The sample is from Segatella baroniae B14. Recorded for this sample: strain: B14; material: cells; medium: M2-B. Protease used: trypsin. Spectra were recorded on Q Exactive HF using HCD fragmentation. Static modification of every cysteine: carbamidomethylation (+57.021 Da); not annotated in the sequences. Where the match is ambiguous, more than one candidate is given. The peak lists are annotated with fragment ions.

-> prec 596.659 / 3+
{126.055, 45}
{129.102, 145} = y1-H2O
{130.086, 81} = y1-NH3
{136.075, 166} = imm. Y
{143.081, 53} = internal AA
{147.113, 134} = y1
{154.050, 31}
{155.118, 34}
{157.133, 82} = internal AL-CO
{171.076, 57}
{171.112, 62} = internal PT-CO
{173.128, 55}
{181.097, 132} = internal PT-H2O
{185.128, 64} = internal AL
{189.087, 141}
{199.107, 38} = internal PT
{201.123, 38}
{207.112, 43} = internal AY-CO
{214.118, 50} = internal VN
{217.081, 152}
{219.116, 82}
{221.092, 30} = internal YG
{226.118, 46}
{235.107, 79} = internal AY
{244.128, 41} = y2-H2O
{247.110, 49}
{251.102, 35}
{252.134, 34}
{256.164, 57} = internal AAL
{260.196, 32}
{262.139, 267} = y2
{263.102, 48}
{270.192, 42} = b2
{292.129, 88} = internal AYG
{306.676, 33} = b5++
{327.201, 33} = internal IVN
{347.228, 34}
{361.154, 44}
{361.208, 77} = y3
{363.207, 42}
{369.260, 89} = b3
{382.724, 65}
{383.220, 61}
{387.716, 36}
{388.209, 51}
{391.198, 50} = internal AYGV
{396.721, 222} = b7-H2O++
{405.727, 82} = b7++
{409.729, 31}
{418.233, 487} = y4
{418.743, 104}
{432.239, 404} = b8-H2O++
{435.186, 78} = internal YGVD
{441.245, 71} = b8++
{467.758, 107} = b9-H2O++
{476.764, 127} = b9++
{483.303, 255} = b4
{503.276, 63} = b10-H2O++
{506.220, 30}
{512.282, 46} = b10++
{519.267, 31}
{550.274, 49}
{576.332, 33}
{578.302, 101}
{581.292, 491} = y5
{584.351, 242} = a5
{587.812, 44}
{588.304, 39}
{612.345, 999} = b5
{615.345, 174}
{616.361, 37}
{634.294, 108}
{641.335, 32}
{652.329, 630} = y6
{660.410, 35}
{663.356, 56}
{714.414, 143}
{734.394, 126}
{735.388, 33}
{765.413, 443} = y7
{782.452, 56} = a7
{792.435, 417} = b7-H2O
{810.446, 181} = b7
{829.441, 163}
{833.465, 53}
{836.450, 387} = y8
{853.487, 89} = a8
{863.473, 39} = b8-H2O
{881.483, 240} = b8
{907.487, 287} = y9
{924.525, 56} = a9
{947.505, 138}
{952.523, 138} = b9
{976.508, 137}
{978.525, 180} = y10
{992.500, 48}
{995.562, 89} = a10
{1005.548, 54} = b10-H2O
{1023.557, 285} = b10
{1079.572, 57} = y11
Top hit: RIVNEPTAAALAYGVDK (0.99)
Mods: none
Molecular formula: C79H130N22O25
Share of listed intensity explained: 76%
Bonds covered: 15 of 16
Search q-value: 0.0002
Source protein: Chaperone protein DnaK (dnaK, D8DYF6)
Location: 164-180
Measured neutral mass: 1786.955 Da
Order not fixed by the main ion series: R1-I2
Apparently also in the isolation window: M[Oxidation]VNVAINGFGR/2 at m/z 597.31, with 247.110 = b2, 361.154 = b3, 550.274 = y5, 663.356 = y6, 734.394 = y7, 833.465 = y8, 947.505 = y9